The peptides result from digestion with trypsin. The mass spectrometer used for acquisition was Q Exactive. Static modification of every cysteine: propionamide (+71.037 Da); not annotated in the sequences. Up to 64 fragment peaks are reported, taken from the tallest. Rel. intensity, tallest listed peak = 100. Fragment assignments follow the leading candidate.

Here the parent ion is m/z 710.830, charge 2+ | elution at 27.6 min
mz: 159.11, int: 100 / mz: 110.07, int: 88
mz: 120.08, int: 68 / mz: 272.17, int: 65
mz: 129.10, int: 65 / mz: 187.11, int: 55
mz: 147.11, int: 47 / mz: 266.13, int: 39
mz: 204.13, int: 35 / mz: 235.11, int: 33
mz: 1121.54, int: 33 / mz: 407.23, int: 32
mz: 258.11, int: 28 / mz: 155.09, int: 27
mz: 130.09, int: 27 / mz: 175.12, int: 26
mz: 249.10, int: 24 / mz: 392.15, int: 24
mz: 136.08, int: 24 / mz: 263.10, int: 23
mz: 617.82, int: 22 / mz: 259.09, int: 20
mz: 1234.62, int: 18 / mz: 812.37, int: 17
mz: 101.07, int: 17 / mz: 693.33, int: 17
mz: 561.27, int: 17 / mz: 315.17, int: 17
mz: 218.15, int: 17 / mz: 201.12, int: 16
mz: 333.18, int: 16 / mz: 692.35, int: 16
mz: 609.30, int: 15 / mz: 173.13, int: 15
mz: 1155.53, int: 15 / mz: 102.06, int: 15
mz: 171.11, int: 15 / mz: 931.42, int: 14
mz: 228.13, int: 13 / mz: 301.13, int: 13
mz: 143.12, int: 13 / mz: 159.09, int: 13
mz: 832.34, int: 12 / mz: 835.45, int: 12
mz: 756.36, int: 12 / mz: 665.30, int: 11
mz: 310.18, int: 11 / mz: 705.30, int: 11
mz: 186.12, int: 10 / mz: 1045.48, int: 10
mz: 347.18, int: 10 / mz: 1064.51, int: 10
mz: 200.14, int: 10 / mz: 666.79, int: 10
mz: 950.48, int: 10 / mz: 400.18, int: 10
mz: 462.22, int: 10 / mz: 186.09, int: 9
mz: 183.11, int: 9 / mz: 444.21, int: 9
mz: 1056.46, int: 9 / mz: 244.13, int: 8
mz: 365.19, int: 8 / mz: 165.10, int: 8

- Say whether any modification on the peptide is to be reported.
  None.

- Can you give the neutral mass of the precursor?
  M = (m/z − 1.00728) × 2 = 1419.645 Da.

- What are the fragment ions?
  147.11 y1 | 204.13 y2 | 333.18 y3 | 462.22 y4 | 609.30 y5 | 756.36 y6 | 1056.46 y9 | 1155.53 y10 | 266.13 b2 | 365.19 b3 | 665.30 b6 | 812.37 b7 | 129.10 y1-H2O | 130.09 y1-NH3 | 186.12 y2-H2O | 187.11 y2-NH3 | 315.17 y3-H2O | 444.21 y4-H2O | 249.10 b2-NH3 | 347.18 b3-H2O | 400.18 int. VNAD | 101.07 Imm-Q | 102.06 Imm-E | 110.07 Imm-H | 120.08 Imm-F

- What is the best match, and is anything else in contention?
  HQVNADFFEEGK - 0.99

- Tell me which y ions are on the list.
  y1, y2, y3, y4, y5, y6, y9 and y10.

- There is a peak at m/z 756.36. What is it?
  Ion: y6. m/z: 756.36. Corresponds to the last 6 residues (FFEEGK), charge 1+.

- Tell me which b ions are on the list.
  b2, b3, b6 and b7.

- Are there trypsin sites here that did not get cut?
  There are none.